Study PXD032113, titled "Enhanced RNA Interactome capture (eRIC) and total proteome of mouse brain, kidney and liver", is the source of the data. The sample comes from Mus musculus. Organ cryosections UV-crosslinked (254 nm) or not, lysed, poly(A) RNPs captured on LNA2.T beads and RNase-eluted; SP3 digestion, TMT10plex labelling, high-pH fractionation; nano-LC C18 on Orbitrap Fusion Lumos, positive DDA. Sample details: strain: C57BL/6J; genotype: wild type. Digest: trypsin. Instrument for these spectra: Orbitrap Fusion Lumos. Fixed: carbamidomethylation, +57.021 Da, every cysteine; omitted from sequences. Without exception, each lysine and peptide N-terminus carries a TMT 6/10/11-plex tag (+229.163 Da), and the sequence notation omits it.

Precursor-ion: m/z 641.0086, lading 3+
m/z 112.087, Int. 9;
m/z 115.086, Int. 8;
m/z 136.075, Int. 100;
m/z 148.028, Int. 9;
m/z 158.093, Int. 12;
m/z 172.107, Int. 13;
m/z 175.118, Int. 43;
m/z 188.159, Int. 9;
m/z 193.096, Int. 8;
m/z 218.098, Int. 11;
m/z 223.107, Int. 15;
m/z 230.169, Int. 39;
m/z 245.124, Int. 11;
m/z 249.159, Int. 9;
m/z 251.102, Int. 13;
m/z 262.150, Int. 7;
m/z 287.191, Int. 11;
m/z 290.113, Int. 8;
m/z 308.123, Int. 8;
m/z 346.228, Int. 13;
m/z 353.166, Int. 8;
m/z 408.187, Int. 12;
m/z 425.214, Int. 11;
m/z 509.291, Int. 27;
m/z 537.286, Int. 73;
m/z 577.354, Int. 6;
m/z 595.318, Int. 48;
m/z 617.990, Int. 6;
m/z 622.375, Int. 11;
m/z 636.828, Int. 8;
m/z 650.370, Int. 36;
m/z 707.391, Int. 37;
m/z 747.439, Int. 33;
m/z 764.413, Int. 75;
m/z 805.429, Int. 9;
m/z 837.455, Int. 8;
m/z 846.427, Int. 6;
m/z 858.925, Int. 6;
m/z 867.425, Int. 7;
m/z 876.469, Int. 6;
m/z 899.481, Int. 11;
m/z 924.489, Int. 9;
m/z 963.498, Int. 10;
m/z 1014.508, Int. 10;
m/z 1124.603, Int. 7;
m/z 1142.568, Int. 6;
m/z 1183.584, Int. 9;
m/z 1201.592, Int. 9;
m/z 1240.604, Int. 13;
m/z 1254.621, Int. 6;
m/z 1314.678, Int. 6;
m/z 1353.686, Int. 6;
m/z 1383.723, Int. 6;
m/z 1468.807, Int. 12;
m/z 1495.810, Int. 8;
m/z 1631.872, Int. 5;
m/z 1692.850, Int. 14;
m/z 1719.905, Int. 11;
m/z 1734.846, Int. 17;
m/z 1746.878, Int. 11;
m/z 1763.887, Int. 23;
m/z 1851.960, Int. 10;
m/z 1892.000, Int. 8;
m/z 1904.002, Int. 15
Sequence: GSYLGGYSAGR[+28.0313]GIYSR (prob. 0.90)
Modified residues: dimethylation on R11
Molecular formula: C83[13C]4H134N23[15N]O25
Error: -0.9 ppm
From protein: RNA-binding protein 47 (Rbm47, Q91WT8)
Position in protein: 397-412
Order not fixed by the main ion series: S2-Y3, Y7-S8, A9-G10
Fragment ions:
m/z 112.087, Int. 9 imm. R-NH3;
m/z 115.086, Int. 8 unassigned;
m/z 136.075, Int. 100 imm. Y;
m/z 148.028, Int. 9 unassigned;
m/z 158.093, Int. 12 y1-NH3;
m/z 172.107, Int. 13 unassigned;
m/z 175.118, Int. 43 y1;
m/z 188.159, Int. 9 unassigned;
m/z 193.096, Int. 8 unassigned;
m/z 218.098, Int. 11 unassigned;
m/z 223.107, Int. 15 int SY-CO;
m/z 230.169, Int. 39 cleaved tag;
m/z 245.124, Int. 11 y2-NH3;
m/z 249.159, Int. 9 unassigned;
m/z 251.102, Int. 13 int SY;
m/z 262.150, Int. 7 y2;
m/z 287.191, Int. 11 b1;
m/z 290.113, Int. 8 int GYS-H2O;
m/z 308.123, Int. 8 int GYS;
m/z 346.228, Int. 13 a2;
m/z 353.166, Int. 8 unassigned;
m/z 408.187, Int. 12 y3-NH3;
m/z 425.214, Int. 11 y3;
m/z 509.291, Int. 27 a3;
m/z 537.286, Int. 73 b3;
m/z 577.354, Int. 6 unassigned;
m/z 595.318, Int. 48 y5;
m/z 617.990, Int. 6 unassigned;
m/z 622.375, Int. 11 a4;
m/z 636.828, Int. 8 unassigned;
m/z 650.370, Int. 36 b4;
m/z 707.391, Int. 37 b5;
m/z 747.439, Int. 33 unassigned;
m/z 764.413, Int. 75 b6;
m/z 805.429, Int. 9 unassigned;
m/z 837.455, Int. 8 unassigned;
m/z 846.427, Int. 6 unassigned;
m/z 858.925, Int. 6 unassigned;
m/z 867.425, Int. 7 unassigned;
m/z 876.469, Int. 6 unassigned;
m/z 899.481, Int. 11 unassigned;
m/z 924.489, Int. 9 unassigned;
m/z 963.498, Int. 10 unassigned;
m/z 1014.508, Int. 10 b8;
m/z 1124.603, Int. 7 unassigned;
m/z 1142.568, Int. 6 b10;
m/z 1183.584, Int. 9 unassigned;
m/z 1201.592, Int. 9 unassigned;
m/z 1240.604, Int. 13 unassigned;
m/z 1254.621, Int. 6 y12-NH3;
m/z 1314.678, Int. 6 unassigned;
m/z 1353.686, Int. 6 unassigned;
m/z 1383.723, Int. 6 b12;
m/z 1468.807, Int. 12 unassigned;
m/z 1495.810, Int. 8 unassigned;
m/z 1631.872, Int. 5 unassigned;
m/z 1692.850, Int. 14 unassigned;
m/z 1719.905, Int. 11 unassigned;
m/z 1734.846, Int. 17 unassigned;
m/z 1746.878, Int. 11 unassigned;
m/z 1763.887, Int. 23 unassigned;
m/z 1851.960, Int. 10 unassigned;
m/z 1892.000, Int. 8 unassigned;
m/z 1904.002, Int. 15 unassigned